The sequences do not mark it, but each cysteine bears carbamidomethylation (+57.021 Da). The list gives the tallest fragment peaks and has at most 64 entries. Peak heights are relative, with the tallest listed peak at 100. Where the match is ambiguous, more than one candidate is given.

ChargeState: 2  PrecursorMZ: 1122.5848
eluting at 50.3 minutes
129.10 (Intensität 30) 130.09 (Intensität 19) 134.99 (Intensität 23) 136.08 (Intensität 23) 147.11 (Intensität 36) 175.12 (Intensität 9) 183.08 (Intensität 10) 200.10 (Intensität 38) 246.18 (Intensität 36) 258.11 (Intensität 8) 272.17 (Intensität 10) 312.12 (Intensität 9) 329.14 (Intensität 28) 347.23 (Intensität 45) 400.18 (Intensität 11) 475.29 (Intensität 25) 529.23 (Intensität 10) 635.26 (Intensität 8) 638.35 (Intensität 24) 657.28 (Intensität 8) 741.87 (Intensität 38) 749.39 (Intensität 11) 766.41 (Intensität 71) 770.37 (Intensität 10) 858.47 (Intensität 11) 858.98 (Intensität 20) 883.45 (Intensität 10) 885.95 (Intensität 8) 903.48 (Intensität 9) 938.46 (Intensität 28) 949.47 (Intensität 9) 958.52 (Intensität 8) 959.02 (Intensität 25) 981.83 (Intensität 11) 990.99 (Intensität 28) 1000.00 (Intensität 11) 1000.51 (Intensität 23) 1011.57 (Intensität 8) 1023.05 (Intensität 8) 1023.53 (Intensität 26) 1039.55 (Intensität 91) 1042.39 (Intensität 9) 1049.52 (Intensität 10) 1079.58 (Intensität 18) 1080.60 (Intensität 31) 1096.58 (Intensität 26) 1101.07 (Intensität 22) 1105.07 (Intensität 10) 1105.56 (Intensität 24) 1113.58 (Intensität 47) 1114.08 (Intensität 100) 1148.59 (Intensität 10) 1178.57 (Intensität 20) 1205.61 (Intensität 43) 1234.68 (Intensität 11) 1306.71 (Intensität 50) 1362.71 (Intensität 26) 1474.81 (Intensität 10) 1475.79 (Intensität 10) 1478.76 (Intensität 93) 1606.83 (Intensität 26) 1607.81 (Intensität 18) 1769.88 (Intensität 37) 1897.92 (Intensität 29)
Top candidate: AQEAEQLLRGPLGDQYQTVK
How sure: 0.99
Modifications: none; Error: +0.2 ppm; Measured neutral mass: 2243.155 Da
Peak assignments:
129.10  y1-H2O
130.09  y1-NH3
136.08  immonium Y
147.11  y1
183.08  b2-NH3
200.10  b2
246.18  y2
258.11  int. QE
312.12  b3-NH3
329.14  b3
347.23  y3
400.18  b4
475.29  y4
529.23  b5
638.35  y5
657.28  b6
749.39  y6-NH3
766.41  y6
770.37  b7
858.47  y15^2
858.98  y15^2 13C
883.45  b8
938.46  y8
949.47  b17^2
958.52  y17^2
990.99  b18-H2O^2
1000.00  b18^2
1000.51  b18^2 13C
1023.05  y18^2
1039.55  b9
1049.52  b19^2
1096.58  b10
1113.58  prec-H2O^2
1114.08  prec-NH3^2
1148.59  y10
1205.61  y11
1306.71  b12
1474.81  y13
1478.76  b14
1606.83  b15
1769.88  b16
1897.92  b17

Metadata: The sample was taken from Homo sapiens. Experimental condition: run type: fraction series; material: ureter tissue; clinical group: healthy; extract: whole tissue protein extract, OFFGel isoelectric focusing prefractionation, tryptic digest; method: Q Exactive, 120 min reversed-phase gradient, DDA; fraction: OFFGel fraction 3. Cleaved with trypsin. Peptides were fragmented with HCD.